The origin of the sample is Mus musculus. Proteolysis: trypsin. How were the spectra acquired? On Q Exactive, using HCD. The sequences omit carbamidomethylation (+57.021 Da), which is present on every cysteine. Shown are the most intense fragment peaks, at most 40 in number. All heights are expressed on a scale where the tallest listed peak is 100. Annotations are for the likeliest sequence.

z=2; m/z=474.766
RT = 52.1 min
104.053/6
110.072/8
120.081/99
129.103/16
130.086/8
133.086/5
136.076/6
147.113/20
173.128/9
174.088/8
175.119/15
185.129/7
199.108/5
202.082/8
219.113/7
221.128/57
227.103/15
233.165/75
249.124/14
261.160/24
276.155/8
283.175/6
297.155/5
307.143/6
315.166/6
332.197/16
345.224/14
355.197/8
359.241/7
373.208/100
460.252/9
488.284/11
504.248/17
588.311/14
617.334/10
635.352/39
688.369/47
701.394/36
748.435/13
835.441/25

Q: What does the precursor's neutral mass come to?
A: M = (m/z − 1.00728) × 2 = 947.517 Da.

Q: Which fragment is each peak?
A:
147.113: y1
276.155: y2
373.208: y3
504.248: y4
617.334: y5
688.369: y6
835.441: y7
261.160: b2
332.197: b3
129.103: y1-H2O
130.086: y1-NH3
355.197: y3-H2O
233.165: a2
185.129: internal AL
199.108: internal PE-CO
219.113: internal FA
227.103: internal PE
104.053: imm(M)
120.081: imm(F)

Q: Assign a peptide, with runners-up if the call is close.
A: IFALMPEK (99%)

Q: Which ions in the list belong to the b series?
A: b2 and b3.